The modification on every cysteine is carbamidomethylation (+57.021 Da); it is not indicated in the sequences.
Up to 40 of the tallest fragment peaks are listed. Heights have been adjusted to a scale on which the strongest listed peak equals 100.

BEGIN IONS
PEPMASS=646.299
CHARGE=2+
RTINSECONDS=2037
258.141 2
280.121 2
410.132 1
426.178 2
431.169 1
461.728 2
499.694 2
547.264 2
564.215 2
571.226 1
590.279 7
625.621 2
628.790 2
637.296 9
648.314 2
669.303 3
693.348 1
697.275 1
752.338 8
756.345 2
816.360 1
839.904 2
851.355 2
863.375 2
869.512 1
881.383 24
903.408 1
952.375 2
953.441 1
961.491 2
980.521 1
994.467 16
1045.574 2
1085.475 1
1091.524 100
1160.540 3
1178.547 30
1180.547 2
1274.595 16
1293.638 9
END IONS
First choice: [Acetyl]-ASPIEDDVFEK
Match confidence: high, 99%
Elemental formula: C57H86N12O22
Theoretical neutral mass: 1290.5980 Da
Source protein: Bacterial surface antigen (D15) domain-containing protein (PDIGIT_LOCUS13583, A0A9W4USN4)
Position in protein: 2-12
Marked peaks:
  258.141 y2-H2O
  637.296 p-H2O++
  669.303 internal PIEDDV
  752.338 y6
  863.375 y7-H2O
  881.383 y7
  994.467 y8
  1091.524 y9
  1160.540 y10-H2O
  1178.547 y10

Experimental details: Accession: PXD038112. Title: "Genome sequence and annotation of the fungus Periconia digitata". Taxonomy: Periconia digitata. The sample: strain: Y3 (CNCM I-4278); material: mycelium. Cleaved with trypsin. MS used: timsTOF Pro.